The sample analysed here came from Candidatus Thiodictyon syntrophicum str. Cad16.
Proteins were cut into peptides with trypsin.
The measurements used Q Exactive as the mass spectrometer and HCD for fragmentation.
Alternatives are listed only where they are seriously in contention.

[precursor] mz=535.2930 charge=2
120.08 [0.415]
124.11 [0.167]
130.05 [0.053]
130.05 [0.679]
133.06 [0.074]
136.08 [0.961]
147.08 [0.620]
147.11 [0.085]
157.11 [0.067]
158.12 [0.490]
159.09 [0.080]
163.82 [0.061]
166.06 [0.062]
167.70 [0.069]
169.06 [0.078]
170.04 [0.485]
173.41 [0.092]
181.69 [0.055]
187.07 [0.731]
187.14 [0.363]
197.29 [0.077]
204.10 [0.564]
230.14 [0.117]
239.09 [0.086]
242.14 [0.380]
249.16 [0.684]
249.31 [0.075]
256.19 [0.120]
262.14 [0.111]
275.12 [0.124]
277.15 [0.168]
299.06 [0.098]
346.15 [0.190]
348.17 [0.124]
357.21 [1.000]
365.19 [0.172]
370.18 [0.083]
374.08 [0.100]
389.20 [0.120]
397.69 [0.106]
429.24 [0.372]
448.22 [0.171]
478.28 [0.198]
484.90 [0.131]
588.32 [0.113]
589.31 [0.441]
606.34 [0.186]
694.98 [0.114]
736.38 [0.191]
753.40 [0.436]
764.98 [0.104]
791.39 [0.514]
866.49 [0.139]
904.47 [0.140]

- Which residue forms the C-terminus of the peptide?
  The residue is glutamine (Q).

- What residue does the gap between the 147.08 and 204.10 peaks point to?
  The difference is 57.02, which corresponds to glycine (G), residue mass 57.02.

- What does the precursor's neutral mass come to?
  Mass (neutral) 1068.571 Da, computed as (m/z − 1.00728) × 2.

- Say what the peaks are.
  147.08 (y1), 204.10 (y2), 365.19 (b3), 478.28 (b4), 606.34 (b5), 753.40 (b6), 866.49 (b7), 130.05 (y1-NH3), 187.07 (y2-NH3), 348.17 (b3-NH3), 588.32 (b5-H2O), 589.31 (b5-NH3), 736.38 (b6-NH3), 120.08 (immonium F)

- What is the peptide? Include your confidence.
  QVHLQFLGQ
Est. probability: 0.99

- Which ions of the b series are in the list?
  b3, b4, b5, b6 and b7.

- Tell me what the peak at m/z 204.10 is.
  It is y2 at m/z 204.10: the last 2 residues (GQ), charge 1+.

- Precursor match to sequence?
  Compared with the calculated m/z (535.2931), the error amounts to -0.2 ppm.

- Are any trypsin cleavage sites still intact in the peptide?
  No missed sites.